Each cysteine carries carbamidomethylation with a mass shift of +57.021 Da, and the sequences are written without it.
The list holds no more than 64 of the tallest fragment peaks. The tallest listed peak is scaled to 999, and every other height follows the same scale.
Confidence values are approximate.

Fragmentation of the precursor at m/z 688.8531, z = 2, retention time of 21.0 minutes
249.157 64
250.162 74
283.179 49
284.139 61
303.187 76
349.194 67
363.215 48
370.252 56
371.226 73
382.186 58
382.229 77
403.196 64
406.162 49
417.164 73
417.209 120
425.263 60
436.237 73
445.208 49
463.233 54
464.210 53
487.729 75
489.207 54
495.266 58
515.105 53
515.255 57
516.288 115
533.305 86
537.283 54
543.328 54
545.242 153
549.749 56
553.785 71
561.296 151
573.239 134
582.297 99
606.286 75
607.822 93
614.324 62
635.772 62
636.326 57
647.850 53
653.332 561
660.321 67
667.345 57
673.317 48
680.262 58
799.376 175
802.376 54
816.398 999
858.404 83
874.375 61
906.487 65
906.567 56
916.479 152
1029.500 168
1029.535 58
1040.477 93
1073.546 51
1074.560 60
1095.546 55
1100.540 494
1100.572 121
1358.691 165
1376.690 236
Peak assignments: 816.398 = y7, 653.332 = y6, 1100.540 = y10, 1376.690 = precursor, 799.376 = y7-NH3, 1029.500 = y9, 561.296 = b5, 582.297 = y5, 533.305 = a5, 249.157 = a2, 495.266 = y4, 515.255 = y9(2+), 445.208 = b4-NH3
Best match: YLANVYASNHPK (confident)
Explained intensity: 46%
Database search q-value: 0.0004
Neutral mass: 1375.692 Da
Order not fixed by the main ion series: Y1-L2, N4-V5, N9-K12

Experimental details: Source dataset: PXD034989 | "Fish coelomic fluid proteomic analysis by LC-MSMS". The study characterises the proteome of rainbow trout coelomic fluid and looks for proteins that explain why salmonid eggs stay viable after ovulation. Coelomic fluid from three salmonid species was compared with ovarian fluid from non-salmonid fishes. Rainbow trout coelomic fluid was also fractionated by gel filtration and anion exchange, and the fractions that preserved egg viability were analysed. The peptides come from proteins digested with trypsin. The experiment used timsTOF Pro as its mass spectrometer.